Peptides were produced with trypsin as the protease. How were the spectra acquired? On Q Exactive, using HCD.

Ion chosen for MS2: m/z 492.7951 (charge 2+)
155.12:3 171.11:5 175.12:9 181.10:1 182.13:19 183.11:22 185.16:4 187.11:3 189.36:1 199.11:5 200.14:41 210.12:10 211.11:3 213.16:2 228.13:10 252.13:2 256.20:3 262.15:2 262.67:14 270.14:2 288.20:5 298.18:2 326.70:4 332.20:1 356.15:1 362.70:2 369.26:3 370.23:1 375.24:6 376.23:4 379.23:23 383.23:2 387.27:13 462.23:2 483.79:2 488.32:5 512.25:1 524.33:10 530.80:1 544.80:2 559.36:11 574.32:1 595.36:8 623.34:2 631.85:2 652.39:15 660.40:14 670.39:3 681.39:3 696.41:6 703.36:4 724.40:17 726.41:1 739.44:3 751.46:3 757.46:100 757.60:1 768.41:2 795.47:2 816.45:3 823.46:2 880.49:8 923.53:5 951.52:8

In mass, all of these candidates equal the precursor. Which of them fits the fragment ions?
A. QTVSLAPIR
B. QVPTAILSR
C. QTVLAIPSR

QVPTAILSR, candidate B.

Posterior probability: 0.99
Ion assignments: 757.46 (y7); 200.14 (a2); 379.23 (y7++); 660.40 (y6); 559.36 (y5); 210.12 (b2-H2O); 228.13 (b2); 175.12 (y1); 375.24 (y3); 199.11 (internal PT); 488.32 (y4); 171.11 (internal PT-CO); 211.11 (b2-NH3); 383.23 (internal PTAI); 483.79 (precursor-H2O++); 270.14 (internal PTA); 252.13 (internal PTA-H2O); 262.15 (y2); 181.10 (internal PT-H2O); 370.23 (y7-H2O++)
Probably co-isolated: LVRPEEVGAHVLR [z=3] - 213.16 (b2); 288.20 (y2); 369.26 (b3); 387.27 (y3); 524.33 (y4); 595.36 (b5); 652.39 (y6); 724.40 (b6); 751.46 (y7); 823.46 (b7); 880.49 (b8); 951.52 (b9)